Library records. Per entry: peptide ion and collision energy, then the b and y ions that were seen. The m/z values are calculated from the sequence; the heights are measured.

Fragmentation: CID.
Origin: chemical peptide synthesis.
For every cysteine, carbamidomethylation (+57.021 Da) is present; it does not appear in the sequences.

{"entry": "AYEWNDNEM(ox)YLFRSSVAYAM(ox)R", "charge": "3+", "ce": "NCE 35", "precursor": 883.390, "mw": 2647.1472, "mz_array": [364.150,393.191,528.766,550.230,556.255,602.301,627.292,658.843,664.273,726.360,740.374,779.299,813.392,874.872,900.424,918.388,935.435,961.904,992.948,1011.439,1022.385,1046.957,1049.970,1056.526,1143.009,1169.420,1203.594,1207.531,1289.062,1332.484,1445.568,1592.636], "intensity_array": [900,200,1400,700,1100,2500,2700,900,500,2000,1899,600,1200,3999,800,500,3101,1200,3999,500,200,500,8999,200,10000,300,100,4199,100,400,300,300], "ion": ["b3","y3","y9^2","b4","y4","y10^2","y5","y11^2","b5","y6","y12^2","b6","y7","b13^2","y8","b14^2","y15^2","b15^2","y16^2","b16^2","b8","b17^2","y17^2","y9","y18^2","b9","y10","y19^2","y20^2","b10","b11","b12"]}

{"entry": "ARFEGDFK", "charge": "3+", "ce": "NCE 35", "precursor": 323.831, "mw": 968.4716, "mz_array": [228.146,233.618,252.632,281.143,294.181,338.656,371.674,375.214,409.208,466.230,504.257], "intensity_array": [5557,2222,7778,1111,6665,4443,5557,2222,2222,10000,1111], "ion": ["b2","y4^2","b4^2","b5^2","y2","b6^2","y6^2","b3","y3","y4","b4"]}

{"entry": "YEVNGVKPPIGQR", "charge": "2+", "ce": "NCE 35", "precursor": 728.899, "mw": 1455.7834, "mz_array": [293.113,303.178,334.198,360.199,392.182,395.708,398.245,444.235,447.780,476.290,492.761,506.225,533.312,563.246,570.336,582.846,641.843,647.367,662.314,667.389,790.409,795.484,887.462,894.552,951.573,1065.616,1097.599,1154.620,1164.685,1282.679], "intensity_array": [800,100,200,200,400,100,200,100,100,500,100,100,1400,600,600,3999,200,500,800,10000,200,3501,200,400,1500,600,200,100,200,200], "ion": ["b2","y2","y6^2","y3","b3","b7^2","y7^2","b8^2","y8^2","y9^2","b9^2","b4","y10^2","b5","y5","y11^2","b12^2","y12^2","b6","y6","b7","y7","b8","y8","y9","y10","b10","b11","y11","b12"]}

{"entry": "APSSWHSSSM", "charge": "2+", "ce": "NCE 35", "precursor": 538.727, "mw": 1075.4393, "mz_array": [169.097,237.090,256.129,324.122,333.653,343.161,367.650,377.169,411.154,420.685,454.682,464.201,503.208,529.241,548.213,666.299,734.293,753.331,821.325,840.363,908.357,927.396,1005.409], "intensity_array": [500,1400,300,300,300,200,200,200,900,400,800,1300,10000,5601,600,1300,900,500,1000,1300,3501,1000,100], "ion": ["b2","y2","b3","y3","b6^2","b4","y6^2","b7^2","y4","b8^2","y8^2","b9^2","y9^2","b5","y5","b6","y6","b7","y7","b8","y8","b9","y9"]}